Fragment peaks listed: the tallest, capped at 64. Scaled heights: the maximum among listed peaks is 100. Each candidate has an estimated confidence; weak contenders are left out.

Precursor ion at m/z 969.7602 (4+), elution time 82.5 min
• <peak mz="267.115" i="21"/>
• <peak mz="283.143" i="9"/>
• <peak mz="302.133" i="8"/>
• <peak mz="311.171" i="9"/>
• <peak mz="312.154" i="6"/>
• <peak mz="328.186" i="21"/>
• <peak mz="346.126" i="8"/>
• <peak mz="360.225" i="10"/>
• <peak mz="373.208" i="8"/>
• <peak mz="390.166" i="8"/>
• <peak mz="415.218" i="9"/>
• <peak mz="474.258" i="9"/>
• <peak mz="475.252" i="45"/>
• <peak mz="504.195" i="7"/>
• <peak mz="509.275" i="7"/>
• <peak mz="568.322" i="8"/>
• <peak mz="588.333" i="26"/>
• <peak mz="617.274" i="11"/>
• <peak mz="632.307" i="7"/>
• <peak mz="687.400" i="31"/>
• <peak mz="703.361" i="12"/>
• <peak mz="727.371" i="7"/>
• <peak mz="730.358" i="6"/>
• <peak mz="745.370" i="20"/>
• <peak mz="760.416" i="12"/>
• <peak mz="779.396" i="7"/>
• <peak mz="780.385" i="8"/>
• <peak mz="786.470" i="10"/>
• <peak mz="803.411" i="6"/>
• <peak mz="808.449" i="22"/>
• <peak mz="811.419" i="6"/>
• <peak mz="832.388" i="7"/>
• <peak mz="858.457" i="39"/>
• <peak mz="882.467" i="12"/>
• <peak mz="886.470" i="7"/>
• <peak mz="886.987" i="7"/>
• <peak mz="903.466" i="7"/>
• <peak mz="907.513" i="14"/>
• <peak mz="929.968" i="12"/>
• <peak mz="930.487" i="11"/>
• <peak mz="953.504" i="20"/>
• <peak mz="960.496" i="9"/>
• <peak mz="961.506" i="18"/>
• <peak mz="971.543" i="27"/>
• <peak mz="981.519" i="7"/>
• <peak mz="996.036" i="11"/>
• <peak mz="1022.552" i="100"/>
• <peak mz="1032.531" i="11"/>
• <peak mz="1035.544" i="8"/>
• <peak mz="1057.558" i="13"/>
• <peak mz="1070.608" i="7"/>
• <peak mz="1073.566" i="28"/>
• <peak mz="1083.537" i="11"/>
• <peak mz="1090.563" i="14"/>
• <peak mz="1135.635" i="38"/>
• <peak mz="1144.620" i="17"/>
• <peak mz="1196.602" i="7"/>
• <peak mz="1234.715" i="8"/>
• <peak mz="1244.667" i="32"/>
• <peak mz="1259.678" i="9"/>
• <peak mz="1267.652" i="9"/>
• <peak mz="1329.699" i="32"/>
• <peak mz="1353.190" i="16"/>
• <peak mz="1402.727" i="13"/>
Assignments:
- 703.36: y7
- 832.39: y8 +E
- 960.50: y9 +K
- 1073.57: y10 +L
- 1144.62: y11 +A
- 1329.70: y13 +NA
- 779.40: y15++ +EV
- 929.97: y18++ +TAE
- 509.28: b5
- 808.45: b8 +VSL
- 907.51: b9 +V
- 1022.55: b10 +D
- 1135.64: b11 +L
- 1234.72: b12 +V
- 415.22: y4-NH3
- 302.13: int. TAE
- 311.17: int. PNV
- 328.19: int. LVD
Putative peptide: VPTPNVSLVDLVAELNQEVTAEEVNAALKEAAEGDLK (90%)
Formula: C168H279N43O61
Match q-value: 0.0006
Observed mass: 3875.012 Da
Order taken from the database: V1-N5, V6-L8, A13-V19, T20-E22, E23-V24, N25-A26, A31-K37
Likely also present: IKSDSDVLLVVGIGGSYLGARAAIEALNHAFYNTLPK (4+, m/z 969.03): b7 745.37, b8 858.46, y7 882.47, y8 953.50, b9 971.54, b10 1070.61, y9 1090.56

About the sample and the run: Sample details: organism: Bacillus sp. Protein cleavage by trypsin.